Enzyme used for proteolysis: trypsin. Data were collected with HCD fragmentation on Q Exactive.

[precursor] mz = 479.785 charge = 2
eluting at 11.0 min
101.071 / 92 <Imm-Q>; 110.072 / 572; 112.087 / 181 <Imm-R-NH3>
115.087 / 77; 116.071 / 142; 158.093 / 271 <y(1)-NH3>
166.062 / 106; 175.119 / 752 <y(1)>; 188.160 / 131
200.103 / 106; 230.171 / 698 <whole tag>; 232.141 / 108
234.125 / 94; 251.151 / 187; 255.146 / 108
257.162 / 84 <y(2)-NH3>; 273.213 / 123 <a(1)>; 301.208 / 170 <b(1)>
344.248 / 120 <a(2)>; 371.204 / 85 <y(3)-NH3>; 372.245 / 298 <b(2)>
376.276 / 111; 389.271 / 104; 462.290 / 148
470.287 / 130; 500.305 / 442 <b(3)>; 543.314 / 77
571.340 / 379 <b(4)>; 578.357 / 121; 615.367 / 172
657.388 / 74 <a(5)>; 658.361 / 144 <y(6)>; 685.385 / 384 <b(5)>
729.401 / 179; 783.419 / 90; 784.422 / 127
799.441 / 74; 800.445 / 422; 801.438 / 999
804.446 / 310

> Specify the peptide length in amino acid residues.
Its length is 7 residues.

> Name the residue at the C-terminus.
R, arginine.

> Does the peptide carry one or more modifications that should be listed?
Yes, namely a TMT 6/10/11-plex tag on the N-terminus.

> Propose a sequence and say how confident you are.
(tmt)-AAQANVR, probability 99%

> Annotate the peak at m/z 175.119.
m/z 175.119 is identified as y(1), representing the last residue (R), charge 1+.